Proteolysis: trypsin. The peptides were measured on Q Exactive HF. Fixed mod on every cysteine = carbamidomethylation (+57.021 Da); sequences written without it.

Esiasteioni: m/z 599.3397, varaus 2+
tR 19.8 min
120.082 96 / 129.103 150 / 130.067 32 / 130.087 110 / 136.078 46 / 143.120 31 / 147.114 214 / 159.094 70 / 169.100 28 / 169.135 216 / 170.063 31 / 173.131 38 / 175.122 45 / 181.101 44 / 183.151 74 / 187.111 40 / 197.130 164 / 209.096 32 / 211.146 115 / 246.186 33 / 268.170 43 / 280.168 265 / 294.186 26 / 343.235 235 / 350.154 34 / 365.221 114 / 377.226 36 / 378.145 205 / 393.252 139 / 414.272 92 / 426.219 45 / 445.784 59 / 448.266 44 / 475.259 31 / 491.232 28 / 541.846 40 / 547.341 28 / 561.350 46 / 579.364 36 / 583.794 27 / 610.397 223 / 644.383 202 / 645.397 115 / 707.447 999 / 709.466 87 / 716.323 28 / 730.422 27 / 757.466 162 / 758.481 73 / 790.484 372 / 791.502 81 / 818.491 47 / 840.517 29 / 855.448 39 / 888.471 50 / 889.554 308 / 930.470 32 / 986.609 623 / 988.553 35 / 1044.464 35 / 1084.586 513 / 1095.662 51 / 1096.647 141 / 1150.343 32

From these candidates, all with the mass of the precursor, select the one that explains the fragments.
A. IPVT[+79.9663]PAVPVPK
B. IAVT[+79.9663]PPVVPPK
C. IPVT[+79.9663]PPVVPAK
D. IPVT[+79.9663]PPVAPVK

D, IPVT[+79.9663]PPVAPVK.

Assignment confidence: high, 99%
Marked peaks: 707.447 = y7 | 986.609 = y10-98 | 1084.586 = y10 | 790.484 = y8-98 | 889.554 = y9-98 | 343.235 = y3 | 610.397 = y6 | 169.135 = int. PV-28 | 147.114 = y1 | 378.145 = int. PVT[+79.9663] | 197.130 = int. PV | 757.466 = b8-98 | 129.103 = y1-18 | 393.252 = b4-98 | 211.146 = b2 | 365.221 = int. PPVA | 130.087 = y1-17 | 414.272 = y4 | 183.151 = a2 | 888.471 = y8 | 855.448 = b8 | 246.186 = y2 | 169.100 = int. AP | 491.232 = b4